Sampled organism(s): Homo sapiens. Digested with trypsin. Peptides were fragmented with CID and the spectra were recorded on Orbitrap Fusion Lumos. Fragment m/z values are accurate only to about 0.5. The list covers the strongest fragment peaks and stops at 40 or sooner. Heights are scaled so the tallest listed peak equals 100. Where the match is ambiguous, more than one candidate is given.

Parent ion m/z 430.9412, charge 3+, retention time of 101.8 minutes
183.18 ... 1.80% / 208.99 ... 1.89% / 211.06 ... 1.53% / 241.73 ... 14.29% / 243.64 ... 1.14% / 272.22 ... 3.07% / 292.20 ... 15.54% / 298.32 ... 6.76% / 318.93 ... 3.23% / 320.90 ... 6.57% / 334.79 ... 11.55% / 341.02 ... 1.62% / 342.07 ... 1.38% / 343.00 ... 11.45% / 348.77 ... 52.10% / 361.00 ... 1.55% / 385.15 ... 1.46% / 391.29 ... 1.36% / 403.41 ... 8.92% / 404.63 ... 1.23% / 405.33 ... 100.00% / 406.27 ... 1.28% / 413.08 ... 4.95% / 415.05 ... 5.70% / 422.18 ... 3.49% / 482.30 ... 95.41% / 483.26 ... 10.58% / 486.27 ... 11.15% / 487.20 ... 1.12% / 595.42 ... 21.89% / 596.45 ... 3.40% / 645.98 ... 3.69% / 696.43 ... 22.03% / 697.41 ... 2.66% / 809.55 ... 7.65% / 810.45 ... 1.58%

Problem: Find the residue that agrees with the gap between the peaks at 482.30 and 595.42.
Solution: Gap 113.12: leucine or isoleucine (L/I), residue mass 113.08.

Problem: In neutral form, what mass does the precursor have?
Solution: 1289.802 Da, found by subtracting 1.00728 from the m/z and multiplying the difference by 3.

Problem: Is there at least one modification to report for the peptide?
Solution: Yes, modified as follows: a TMT 6/10/11-plex tag on the N-terminus.

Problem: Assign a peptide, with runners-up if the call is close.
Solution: [TMT6plex]-GAQPLLPLPR [high, 99%]

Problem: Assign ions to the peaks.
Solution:
272.22 → y2
482.30 → y4
241.73 → y4^2+
595.42 → y5
298.32 → y5^2+
403.41 → y7^2+
486.27 → b3
292.20 → b4^2+
696.43 → b5
348.77 → b5^2+
809.55 → b6
405.33 → b6^2+
483.26 → y4 M+1
487.20 → b3 M+1
596.45 → y5 M+1
697.41 → b5 M+1
810.45 → b6 M+1

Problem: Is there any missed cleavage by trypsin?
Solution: No missed sites.